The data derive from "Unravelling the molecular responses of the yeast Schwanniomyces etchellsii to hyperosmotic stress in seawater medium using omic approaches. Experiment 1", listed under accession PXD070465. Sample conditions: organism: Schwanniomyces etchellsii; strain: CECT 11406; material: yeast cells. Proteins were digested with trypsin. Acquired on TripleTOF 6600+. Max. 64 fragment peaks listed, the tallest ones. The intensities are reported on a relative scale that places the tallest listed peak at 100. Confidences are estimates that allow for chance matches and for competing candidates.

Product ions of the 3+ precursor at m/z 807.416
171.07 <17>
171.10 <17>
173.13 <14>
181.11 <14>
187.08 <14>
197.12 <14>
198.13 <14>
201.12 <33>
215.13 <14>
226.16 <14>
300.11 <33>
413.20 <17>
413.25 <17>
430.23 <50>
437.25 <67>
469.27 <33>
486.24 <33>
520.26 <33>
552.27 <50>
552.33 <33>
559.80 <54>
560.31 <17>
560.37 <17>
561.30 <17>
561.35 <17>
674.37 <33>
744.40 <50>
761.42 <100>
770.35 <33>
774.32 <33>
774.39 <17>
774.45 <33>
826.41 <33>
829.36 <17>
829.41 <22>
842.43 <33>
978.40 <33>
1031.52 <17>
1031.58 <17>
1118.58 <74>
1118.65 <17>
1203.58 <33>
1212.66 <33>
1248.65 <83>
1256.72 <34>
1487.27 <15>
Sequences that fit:
1) TVYLGNIPSDIEPNELLDYVR [0.90]
Modified residues: none
Chemical formula: C109H170N26O36
Intensity explained: 32%
Bonds covered: 5 of 20
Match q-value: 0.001
Order taken from the database: T1-V2, Y3-I7, P8-E12, P13-L17, Y19-R21
Ion assignments: 173.13 = a2, 201.12 = b2, 413.20 = int IPSD, 437.25 = y3, 552.27 = y4, 559.80 = y9++, 744.40 = b7-NH3, 761.42 = b7, 1118.58 = y9